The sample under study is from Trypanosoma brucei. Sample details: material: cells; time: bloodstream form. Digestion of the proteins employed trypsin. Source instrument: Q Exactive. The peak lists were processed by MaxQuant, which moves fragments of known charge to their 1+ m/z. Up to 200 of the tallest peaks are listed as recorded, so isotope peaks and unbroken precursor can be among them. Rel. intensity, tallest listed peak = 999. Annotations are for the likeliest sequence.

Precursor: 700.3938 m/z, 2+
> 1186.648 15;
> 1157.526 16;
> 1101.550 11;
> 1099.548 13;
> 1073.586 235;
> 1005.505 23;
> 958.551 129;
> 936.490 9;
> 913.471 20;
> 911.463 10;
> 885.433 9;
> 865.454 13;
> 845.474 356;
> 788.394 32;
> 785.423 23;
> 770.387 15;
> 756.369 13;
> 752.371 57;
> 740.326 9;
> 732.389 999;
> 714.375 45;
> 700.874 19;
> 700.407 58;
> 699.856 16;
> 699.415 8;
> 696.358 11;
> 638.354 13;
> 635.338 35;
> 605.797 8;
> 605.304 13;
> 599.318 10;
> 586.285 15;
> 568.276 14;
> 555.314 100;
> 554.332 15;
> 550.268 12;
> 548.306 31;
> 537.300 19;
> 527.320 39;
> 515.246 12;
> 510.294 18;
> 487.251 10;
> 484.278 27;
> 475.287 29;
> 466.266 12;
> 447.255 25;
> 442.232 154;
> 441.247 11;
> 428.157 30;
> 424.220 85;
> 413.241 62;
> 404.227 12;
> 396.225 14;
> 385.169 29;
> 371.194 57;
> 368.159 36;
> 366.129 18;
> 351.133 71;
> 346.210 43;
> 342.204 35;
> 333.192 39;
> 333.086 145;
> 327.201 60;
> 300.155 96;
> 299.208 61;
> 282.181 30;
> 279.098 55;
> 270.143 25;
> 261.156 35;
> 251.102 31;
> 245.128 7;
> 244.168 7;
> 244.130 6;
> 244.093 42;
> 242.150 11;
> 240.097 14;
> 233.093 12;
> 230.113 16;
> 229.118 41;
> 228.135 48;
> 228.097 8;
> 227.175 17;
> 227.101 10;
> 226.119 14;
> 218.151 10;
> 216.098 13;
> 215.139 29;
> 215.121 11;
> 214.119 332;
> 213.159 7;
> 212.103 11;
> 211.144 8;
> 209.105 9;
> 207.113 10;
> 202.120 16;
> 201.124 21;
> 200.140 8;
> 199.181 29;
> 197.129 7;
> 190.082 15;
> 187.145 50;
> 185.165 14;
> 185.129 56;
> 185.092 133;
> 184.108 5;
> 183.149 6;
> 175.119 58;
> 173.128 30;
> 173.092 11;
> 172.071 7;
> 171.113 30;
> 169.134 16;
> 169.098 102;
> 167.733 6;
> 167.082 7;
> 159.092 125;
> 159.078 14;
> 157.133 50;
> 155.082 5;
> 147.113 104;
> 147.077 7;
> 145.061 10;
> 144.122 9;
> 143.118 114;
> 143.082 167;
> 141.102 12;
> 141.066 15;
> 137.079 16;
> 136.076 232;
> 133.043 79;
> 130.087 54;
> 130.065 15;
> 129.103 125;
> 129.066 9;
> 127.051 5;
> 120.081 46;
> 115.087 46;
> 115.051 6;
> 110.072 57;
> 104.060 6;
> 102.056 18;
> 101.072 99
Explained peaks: 101.07 [int GA-CO]; 115.09 [a2]; 129.07 [int GA]; 129.10 [y1-H2O]; 130.09 [y1-NH3]; 141.07 [int TG-H2O]; 143.08 [b2]; 147.11 [y1]; 157.13 [int AL-CO]; 159.08 [int TG]; 167.08 [int PS-H2O]; 183.15 [int IP-CO]; 185.09 [int PS]; 185.13 [int AL]; 199.18 [int II-CO]; 200.14 [y2-H2O]; 201.12 [y2-NH3]; 211.14 [int IP]; 212.10 [int TGA-H2O]; 214.12 [b3]; 215.12 [b3 iso1]; 218.15 [y2]; 227.18 [int II]; 229.12 [int LN[Deamidated]]; 230.11 [int TGA]; 299.21 [a4]; 300.16 [int ALN[Deamidated]]; 327.20 [b4]; 342.20 [int LN[Deamidated]I]; 346.21 [y4]; 371.19 [int AALN[Deamidated]]; 413.24 [int ALN[Deamidated]I]; 424.22 [b5-H2O]; 442.23 [b5]; 447.26 [y5]; 515.25 [int PSTTGA]; 527.32 [a6]; 537.30 [y11^2]; 548.31 [y6]; 555.31 [b6]; 635.34 [y7]; 714.38 [y8-H2O]; 732.39 [y8]; 845.47 [y9]; 958.55 [y10]; 1073.59 [y11]
Leading candidate: AAALN[Deamidated]IIPSTTGAAK, near certain, 99%
Chemical formula: C61H106N16O21; Calculated monoisotopic mass: 1398.7718 Da; Precursor error: +0.9 ppm; Bonds covered: 12 of 14; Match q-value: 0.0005; Taxon: Trypanosoma brucei; Order not fixed by the main ion series: G12-A13